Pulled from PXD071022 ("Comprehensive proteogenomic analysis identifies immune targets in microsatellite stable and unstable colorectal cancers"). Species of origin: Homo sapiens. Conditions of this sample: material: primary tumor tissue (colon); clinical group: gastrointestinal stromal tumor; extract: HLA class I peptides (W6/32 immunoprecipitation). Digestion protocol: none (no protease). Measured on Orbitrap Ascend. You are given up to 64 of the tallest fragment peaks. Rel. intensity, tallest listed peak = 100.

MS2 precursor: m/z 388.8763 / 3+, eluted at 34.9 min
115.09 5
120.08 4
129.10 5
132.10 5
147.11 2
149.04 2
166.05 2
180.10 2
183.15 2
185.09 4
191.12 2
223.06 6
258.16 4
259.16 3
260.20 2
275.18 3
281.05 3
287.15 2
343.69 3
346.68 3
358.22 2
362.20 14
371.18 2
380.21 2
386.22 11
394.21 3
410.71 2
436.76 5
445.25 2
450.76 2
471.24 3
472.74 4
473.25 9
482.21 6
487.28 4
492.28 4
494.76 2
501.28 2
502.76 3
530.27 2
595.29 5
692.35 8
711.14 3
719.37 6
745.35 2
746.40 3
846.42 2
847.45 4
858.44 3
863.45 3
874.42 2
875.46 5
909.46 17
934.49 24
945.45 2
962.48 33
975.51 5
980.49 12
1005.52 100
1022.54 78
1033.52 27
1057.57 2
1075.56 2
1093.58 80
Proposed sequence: AAFRSGRESAL (99%)
Modified residues: none; Calculated mass: 1163.6047 Da; Explained intensity: 65%; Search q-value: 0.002; Protein: von Willebrand factor A domain-containing protein 1 (VWA1, Q6PCB0); Stretches of unproven order: F3-R4, S5-R7, E8-S9
What each peak is:
a2: 115.09
F immonium: 120.08
y1: 132.10
b9-H2O 2+: 472.74
y7: 719.37
b7: 746.40
y8-NH3: 858.44
a9: 934.49
b9-NH3: 945.45
b9: 962.48
a10: 1005.52
y9: 1022.54
b10: 1033.52
y10-H2O: 1075.56
y10: 1093.58